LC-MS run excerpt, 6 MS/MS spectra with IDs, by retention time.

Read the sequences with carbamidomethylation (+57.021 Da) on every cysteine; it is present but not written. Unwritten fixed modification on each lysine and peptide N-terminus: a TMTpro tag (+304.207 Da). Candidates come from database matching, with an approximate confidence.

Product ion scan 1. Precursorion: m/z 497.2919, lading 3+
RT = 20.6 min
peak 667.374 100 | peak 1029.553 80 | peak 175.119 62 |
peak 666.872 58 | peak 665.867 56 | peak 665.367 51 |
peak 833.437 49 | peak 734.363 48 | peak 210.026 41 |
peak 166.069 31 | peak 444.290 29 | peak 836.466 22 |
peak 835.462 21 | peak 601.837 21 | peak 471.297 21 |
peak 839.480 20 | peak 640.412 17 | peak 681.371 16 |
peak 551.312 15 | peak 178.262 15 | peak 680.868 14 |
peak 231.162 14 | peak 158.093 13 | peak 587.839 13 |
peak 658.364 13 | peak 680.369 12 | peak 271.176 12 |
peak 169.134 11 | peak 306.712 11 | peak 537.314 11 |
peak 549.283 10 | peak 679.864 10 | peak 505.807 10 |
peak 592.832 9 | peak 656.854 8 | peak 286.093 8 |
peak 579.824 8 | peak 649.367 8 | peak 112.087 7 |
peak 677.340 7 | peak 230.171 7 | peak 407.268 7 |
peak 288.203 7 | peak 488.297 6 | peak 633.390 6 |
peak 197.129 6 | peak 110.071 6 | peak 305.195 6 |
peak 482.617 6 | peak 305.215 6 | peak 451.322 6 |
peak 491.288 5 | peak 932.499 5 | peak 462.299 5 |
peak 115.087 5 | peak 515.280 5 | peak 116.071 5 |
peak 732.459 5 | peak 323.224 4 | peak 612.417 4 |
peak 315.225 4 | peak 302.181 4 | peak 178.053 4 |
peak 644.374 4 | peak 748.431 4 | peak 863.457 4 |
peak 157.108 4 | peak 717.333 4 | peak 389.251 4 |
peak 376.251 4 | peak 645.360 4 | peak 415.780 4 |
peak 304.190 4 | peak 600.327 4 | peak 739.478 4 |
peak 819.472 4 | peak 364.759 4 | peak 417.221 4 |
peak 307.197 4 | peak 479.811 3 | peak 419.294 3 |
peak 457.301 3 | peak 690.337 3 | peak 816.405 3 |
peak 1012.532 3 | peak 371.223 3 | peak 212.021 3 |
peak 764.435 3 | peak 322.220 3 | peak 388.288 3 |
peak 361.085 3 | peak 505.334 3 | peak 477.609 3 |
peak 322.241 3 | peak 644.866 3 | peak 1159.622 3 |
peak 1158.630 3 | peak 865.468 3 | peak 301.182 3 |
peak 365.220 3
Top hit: RPVVGQCTIR
Confidence: confident, 99%
Other candidates: none
Monoisotopic mass: 1488.8520 Da
Explained intensity: 37%
Identified fragments: 112.087: Imm-R-NH3, 157.108: y_1-H2O, 158.093: y_1-NH3, 175.119: y_1, 231.162: b_1 2+, 271.176: y_2-NH3, 288.203: y_2, 305.215: cleaved tag, 389.251: y_3, 407.268: b_5 2+, 417.221: y_7 2+, 471.297: b_6 2+, 491.288: precursor-H2O 3+, 515.280: y_9 2+, 549.283: y_4, 551.312: b_7 2+, 592.832: b_8-H2O 2+, 601.837: b_8 2+, 640.412: b_3-NH3, 649.367: b_9-H2O 2+, 677.340: y_5, 717.333: y_6-NH3, 734.363: y_6, 739.478: b_4-NH3, 816.405: y_7-NH3, 833.437: y_7, 932.499: y_8, 1012.532: y_9-NH3, 1029.553: y_9

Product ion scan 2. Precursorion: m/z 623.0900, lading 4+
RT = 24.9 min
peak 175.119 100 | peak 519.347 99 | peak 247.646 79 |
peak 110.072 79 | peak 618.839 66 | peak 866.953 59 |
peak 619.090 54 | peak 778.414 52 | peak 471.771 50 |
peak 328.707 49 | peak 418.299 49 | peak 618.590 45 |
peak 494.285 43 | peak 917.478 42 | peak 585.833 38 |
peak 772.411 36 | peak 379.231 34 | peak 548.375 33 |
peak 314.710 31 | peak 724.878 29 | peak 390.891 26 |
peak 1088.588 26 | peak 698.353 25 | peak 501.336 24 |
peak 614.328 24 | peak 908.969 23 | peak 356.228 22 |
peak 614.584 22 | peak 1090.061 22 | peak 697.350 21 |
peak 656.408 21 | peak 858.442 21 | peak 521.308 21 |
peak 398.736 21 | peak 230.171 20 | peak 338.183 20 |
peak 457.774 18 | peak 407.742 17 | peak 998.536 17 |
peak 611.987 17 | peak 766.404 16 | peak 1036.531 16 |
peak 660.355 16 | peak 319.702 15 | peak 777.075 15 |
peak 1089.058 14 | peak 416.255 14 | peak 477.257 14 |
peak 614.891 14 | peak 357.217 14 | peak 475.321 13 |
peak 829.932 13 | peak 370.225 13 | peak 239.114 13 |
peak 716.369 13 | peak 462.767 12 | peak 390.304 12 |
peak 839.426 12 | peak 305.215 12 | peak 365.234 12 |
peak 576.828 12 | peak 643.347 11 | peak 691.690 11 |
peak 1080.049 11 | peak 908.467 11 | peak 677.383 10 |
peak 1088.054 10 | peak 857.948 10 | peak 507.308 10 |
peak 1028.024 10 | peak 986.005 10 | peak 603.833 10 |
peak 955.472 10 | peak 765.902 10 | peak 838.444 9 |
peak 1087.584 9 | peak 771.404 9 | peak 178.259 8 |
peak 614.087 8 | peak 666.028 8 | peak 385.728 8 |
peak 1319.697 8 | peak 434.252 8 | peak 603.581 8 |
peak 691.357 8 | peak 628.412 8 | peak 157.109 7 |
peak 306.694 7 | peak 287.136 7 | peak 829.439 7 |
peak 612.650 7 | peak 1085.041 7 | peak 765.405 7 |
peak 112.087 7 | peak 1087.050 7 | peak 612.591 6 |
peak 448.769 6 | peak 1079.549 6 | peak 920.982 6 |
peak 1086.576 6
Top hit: ITHTGQVYDEKDYRR
Confidence: confident, 99%
Other candidates: none
Monoisotopic mass: 2488.3320 Da
Explained intensity: 70%
Identified fragments: 110.072: Imm-H, 112.087: Imm-R-NH3, 157.109: y_1-H2O, 175.119: y_1, 239.114: int TH, 247.646: y_3 2+, 287.136: int TGQ, 305.215: cleaved tag, 319.702: b_3-H2O 2+, 328.707: b_3 2+, 370.225: b_4-H2O 2+, 379.231: b_4 2+, 390.304: a_1, 390.891: y_6 3+, 398.736: b_5-H2O 2+, 407.742: b_5 2+, 418.299: b_1, 462.767: b_6-H2O 2+, 471.771: b_6 2+, 477.257: y_3-NH3, 494.285: y_3, 501.336: b_2-H2O, 519.347: b_2, 521.308: b_7 2+, 576.828: y_6-H2O 2+, 585.833: y_6 2+, 611.987: y_12 3+, 618.590: precursor-H2O 4+, 618.839: precursor-NH3 4+, 619.090: precursor-NH3 4+ isotope, 628.412: a_3, 643.347: y_7 2+, 656.408: b_3, 660.355: b_9 2+, 666.028: b_12 3+, 677.383: int DEK, 691.357: y_14 3+, 691.690: y_14 3+ isotope, 724.878: b_10 2+, 765.405: y_9-H2O 2+, 765.902: y_9-NH3 2+, 766.404: y_9-NH3 2+ isotope, 772.411: b_14 3+, 829.439: y_10-H2O 2+, 829.932: y_10-NH3 2+, 838.444: y_10 2+, 857.948: y_11-H2O 2+, 858.442: y_11-NH3 2+, 866.953: y_11 2+, 908.467: y_12-H2O 2+, 908.969: y_12-NH3 2+, 917.478: y_12 2+, 986.005: y_13 2+, 998.536: b_12 2+, 1028.024: y_14-NH3 2+, 1036.531: y_14 2+, 1319.697: b_9

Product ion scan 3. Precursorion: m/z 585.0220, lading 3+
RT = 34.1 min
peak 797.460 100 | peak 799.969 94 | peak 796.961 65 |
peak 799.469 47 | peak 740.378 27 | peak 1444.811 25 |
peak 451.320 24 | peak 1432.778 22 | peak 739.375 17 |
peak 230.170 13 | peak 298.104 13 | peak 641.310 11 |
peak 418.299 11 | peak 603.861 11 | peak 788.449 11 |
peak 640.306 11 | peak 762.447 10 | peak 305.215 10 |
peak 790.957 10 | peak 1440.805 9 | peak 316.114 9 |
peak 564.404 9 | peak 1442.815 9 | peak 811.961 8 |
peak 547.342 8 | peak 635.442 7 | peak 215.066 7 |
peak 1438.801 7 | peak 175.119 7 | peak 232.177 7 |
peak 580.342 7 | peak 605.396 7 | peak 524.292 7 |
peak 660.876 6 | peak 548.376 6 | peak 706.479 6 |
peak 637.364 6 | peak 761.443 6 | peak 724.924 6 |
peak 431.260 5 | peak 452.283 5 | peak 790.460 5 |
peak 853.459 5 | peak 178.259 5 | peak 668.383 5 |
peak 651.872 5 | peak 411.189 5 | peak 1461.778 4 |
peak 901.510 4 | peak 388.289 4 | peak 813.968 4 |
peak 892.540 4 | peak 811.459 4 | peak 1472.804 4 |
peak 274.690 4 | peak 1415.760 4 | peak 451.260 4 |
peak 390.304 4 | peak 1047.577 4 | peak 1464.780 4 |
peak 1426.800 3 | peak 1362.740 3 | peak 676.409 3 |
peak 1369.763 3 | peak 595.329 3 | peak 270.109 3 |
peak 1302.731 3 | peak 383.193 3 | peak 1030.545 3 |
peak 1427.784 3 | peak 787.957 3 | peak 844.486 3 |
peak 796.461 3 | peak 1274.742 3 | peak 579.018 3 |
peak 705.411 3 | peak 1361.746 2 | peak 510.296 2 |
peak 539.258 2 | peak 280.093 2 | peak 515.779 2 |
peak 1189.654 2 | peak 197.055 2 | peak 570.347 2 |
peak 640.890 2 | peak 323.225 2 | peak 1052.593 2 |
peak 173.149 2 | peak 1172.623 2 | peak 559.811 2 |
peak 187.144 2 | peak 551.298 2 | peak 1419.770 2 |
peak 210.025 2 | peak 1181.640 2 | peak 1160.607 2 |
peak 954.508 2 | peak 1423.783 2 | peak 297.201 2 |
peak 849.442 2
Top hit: IEGTRGEAALK
Confidence: confident, 99%
Other candidates: none
Monoisotopic mass: 1752.0391 Da
Explained intensity: 18%
Identified fragments: 305.215: cleaved tag, 390.304: a_1, 418.299: b_1, 431.260: b_5 2+, 451.260: b_6-NH3 2+, 451.320: y_1, 515.779: b_7-NH3 2+, 524.292: b_7 2+, 547.342: b_2, 551.298: b_8-NH3 2+, 559.811: b_8 2+, 564.404: y_2, 579.018: precursor-H2O 3+, 595.329: b_9 2+, 603.861: y_9 2+, 635.442: y_3, 651.872: b_10 2+, 668.383: y_10 2+, 705.411: b_4, 706.479: y_4, 844.486: b_5-NH3, 892.540: y_6, 901.510: b_6-NH3, 1030.545: b_7-NH3, 1047.577: b_7, 1172.623: b_9-NH3, 1189.654: b_9, 1274.742: a_10, 1302.731: b_10

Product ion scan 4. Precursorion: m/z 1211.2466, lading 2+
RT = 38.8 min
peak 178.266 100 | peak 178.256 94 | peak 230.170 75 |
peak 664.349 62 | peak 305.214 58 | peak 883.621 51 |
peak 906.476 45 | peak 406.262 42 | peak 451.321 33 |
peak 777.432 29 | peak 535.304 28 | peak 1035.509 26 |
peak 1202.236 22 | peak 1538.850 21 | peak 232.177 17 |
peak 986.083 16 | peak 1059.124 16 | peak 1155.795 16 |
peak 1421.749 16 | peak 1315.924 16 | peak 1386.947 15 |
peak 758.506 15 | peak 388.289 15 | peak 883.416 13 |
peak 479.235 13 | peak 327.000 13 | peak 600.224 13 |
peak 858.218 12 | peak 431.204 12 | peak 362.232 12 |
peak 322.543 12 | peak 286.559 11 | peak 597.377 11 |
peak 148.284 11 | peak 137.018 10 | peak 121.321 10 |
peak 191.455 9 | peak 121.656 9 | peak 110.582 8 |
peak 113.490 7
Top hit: TEELEEAKKK
Confidence: confident, 99%
Other candidates: none
Monoisotopic mass: 2420.4633 Da
Explained intensity: 47%
Identified fragments: 305.214: cleaved tag, 406.262: b_1, 451.321: y_1, 535.304: b_2, 664.349: b_3, 758.506: y_5 2+, 777.432: b_4, 883.621: y_2, 906.476: b_5, 986.083: b_9 2+, 1035.509: b_6, 1202.236: precursor-H2O 2+, 1315.924: y_3, 1386.947: y_4, 1538.850: b_8

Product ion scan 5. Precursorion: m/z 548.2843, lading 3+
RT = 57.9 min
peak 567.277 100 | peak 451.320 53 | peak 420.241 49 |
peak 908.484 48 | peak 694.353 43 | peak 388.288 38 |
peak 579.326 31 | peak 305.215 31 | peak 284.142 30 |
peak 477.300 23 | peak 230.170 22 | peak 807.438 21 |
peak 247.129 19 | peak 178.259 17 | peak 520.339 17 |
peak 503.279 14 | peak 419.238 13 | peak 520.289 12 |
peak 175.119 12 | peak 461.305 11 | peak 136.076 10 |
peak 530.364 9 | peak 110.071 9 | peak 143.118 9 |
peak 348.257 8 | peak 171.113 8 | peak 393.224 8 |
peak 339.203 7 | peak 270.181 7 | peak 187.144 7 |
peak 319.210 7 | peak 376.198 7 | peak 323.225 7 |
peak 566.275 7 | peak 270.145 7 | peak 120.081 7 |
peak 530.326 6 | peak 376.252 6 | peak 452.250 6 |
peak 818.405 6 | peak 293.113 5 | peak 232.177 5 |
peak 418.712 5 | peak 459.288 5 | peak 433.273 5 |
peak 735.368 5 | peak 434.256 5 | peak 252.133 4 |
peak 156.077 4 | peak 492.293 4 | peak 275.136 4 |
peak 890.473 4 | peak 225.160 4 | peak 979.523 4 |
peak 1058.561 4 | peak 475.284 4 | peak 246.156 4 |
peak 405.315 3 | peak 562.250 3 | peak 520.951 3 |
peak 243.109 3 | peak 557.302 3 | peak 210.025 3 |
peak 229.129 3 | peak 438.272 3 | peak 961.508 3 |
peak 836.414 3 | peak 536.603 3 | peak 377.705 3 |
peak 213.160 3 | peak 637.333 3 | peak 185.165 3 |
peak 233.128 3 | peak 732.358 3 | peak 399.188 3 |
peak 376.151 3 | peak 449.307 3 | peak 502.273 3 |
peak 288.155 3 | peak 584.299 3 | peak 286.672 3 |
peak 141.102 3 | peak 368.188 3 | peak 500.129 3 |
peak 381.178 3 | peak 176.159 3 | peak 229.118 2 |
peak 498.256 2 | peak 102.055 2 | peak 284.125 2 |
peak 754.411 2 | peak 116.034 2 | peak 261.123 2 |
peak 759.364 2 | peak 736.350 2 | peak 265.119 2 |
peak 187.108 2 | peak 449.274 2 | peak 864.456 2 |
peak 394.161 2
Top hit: DM(ox)PATIDSVFAR
Confidence: confident, 99%
Other candidates: none
Monoisotopic mass: 1641.8357 Da
Explained intensity: 45%
Identified fragments: 120.081: Imm-F, 175.119: y_1, 229.129: y_2-NH3, 246.156: y_2, 252.133: int PAT-H2O, 270.145: int PAT, 305.215: cleaved tag, 376.198: y_3-NH3, 393.224: y_3, 420.241: b_1, 492.293: y_4, 498.256: int PATID, 503.279: b_2-CH4SO, 567.277: b_2, 579.326: y_5, 694.353: y_6, 735.368: b_4, 807.438: y_7, 818.405: b_5-H2O, 836.414: b_5, 890.473: y_8-H2O, 908.484: y_8, 961.508: y_9-H2O, 979.523: y_9, 1058.561: y_10-H2O

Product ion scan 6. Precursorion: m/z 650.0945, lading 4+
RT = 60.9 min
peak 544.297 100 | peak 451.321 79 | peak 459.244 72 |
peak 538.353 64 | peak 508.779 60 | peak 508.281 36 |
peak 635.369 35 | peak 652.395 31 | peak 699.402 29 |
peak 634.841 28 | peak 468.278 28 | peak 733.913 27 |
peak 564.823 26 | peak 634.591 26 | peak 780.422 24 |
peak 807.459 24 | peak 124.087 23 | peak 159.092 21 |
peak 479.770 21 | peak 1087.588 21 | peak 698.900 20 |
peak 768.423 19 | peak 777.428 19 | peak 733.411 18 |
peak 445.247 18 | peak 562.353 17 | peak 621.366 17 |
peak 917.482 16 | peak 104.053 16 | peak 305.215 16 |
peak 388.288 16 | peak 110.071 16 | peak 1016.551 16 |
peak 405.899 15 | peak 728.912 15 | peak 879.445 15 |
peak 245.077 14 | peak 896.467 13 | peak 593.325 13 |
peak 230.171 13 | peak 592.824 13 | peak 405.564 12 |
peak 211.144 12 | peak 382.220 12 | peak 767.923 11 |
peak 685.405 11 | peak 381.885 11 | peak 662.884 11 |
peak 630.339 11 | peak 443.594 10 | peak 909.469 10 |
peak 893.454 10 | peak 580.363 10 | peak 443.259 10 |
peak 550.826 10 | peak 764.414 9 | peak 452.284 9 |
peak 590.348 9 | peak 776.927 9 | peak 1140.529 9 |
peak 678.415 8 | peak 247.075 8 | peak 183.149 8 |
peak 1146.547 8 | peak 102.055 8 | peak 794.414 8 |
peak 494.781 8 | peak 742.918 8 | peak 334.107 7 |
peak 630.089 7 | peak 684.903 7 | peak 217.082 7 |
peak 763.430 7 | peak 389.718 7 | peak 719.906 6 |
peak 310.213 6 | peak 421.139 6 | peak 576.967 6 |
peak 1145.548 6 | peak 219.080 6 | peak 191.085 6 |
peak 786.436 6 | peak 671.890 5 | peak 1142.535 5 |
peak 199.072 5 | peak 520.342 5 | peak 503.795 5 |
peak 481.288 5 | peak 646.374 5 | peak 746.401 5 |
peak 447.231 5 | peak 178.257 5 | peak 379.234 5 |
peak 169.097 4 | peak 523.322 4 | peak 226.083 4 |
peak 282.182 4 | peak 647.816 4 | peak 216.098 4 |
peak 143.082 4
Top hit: FAQEHVAPLVSSMDENSK
Confidence: confident, 99%
Other candidates: none
Monoisotopic mass: 2596.3452 Da
Explained intensity: 57%
Identified fragments: 102.055: Imm-E, 104.053: Imm-M, 110.071: Imm-H, 169.097: int AP, 183.149: int PL-CO, 191.085: int SM-CO, 211.144: int PL, 217.082: int DE-CO, 219.080: int SM, 245.077: int DE, 247.075: int MD, 282.182: int APL, 305.215: cleaved tag, 310.213: int PLV, 334.107: int SMD, 382.220: y_4-H2O 2+, 421.139: int SSMD, 451.321: y_1, 452.284: b_1, 459.244: b_5 2+, 508.779: b_6 2+, 520.342: y_2-H2O, 523.322: b_2, 538.353: y_2, 544.297: b_7 2+, 592.824: b_8 2+, 593.325: b_8 2+ isotope, 635.369: y_3-NH3, 652.395: y_3, 698.900: b_10 2+, 699.402: b_10 2+ isotope, 733.411: b_11-H2O 2+, 733.913: b_11-H2O 2+ isotope, 763.430: y_4-H2O, 764.414: y_4-NH3, 776.927: b_12-H2O 2+, 780.422: b_4, 879.445: y_5-NH3, 896.467: y_5, 909.469: y_14 2+, 917.482: b_5, 1016.551: b_6, 1087.588: b_7

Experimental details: The sample was taken from Mus musculus. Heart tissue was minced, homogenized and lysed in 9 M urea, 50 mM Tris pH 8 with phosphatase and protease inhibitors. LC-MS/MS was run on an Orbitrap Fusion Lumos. Recorded for this sample: material: heart. Proteins were digested with trypsin. Acquisition details: instrument Orbitrap Fusion Lumos, fragmentation HCD.